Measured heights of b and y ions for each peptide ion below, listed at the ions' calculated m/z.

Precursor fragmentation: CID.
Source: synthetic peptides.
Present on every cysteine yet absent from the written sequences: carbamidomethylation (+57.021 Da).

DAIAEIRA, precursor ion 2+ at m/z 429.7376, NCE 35
187.0713	14	b2
246.1561	5	y2
300.1554	43	b3
336.7056	25	y6^2
359.2401	14	y3
371.1925	15	b4
372.2242	5	y7^2
385.2138	31	b7^2
488.2827	22	y4
500.2351	9	b5
559.3198	100	y5
613.3192	3	b6
672.4039	18	y6
769.4203	2	b7

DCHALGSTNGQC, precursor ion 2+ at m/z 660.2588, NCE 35
276.0649	4	b2
307.1071	6	y2
364.1285	17	y3
413.1238	7	b3
478.1714	21	y4
484.1609	21	b4
507.2089	7	b10^2
522.7300	4	y10^2
571.2382	18	b11^2
579.2191	33	y5
597.2449	100	b5
602.7453	66	y11^2
654.2664	11	b6
723.2726	74	y7
741.2985	38	b7
836.3567	12	y8
842.3461	17	b8
907.3938	7	y9
956.3890	38	b9
1013.4105	19	b10
1044.4528	5	y10
1141.4691	96	b11

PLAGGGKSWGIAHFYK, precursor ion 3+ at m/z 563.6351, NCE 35
211.1441	5	b2
229.1259	2	y3^2
282.1812	2	b3
310.1761	1	y2
457.2445	2	y3
511.2664	1	y8^2
548.3009	3	b12^2
554.7823	6	y9^2
581.3406	1	b7
594.3035	2	y4
616.8304	2	b13^2
647.3406	1	y11^2
665.3406	4	y5
675.8513	6	y12^2
690.3646	2	b14^2
704.3621	10	y13^2
739.8806	100	y14^2
771.8962	3	b15^2
796.4226	8	y15^2
835.4461	3	y7
1108.5575	1	y9

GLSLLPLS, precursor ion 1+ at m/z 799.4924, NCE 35
258.1448	2	b3
316.1867	27	y3
371.2289	14	b4
429.2708	7	y4
484.3130	100	b5
542.3548	2	y5
581.3657	4	b6
629.3868	3	y6
694.4498	32	b7

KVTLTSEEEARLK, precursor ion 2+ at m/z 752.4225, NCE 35
228.1707	2	b2
260.1969	1	y2
315.6947	2	b6^2
380.2160	1	b7^2
416.2980	2	y3
437.7351	2	y7^2
442.3024	4	b4
444.7373	2	b8^2
481.2511	2	y8^2
487.3351	12	y4
509.2586	1	b9^2
531.7749	2	y9^2
543.3501	5	b5
544.7772	1	b10^2
588.3170	5	y10^2
616.3777	7	y5
622.8277	9	b11^2
630.3821	8	b6
638.8408	34	y11^2
679.3698	29	b12^2
688.3750	100	y12^2
745.4203	11	y6
874.4629	7	y7
888.4673	4	b8
961.4949	22	y8
1017.5099	10	b9
1062.5426	20	y9
1088.5470	2	b10
1175.6266	8	y10
1244.6481	2	b11
1276.6743	14	y11
1357.7322	4	b12
1375.7427	4	y12

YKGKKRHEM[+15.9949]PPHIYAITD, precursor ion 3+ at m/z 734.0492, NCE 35
235.0925	7	y2
292.1656	2	b2
348.1765	2	y3
582.2770	2	y5
587.8111	7	b9^2
636.3375	5	b10^2
651.8054	2	y11^2
695.3610	12	y6
753.3934	29	b12^2
809.9354	33	b13^2
891.4670	29	b14^2
926.9856	62	b15^2
929.4727	2	y8
954.9911	21	y16^2
983.5276	100	b16^2
1026.5255	2	y9
1034.0515	7	b17^2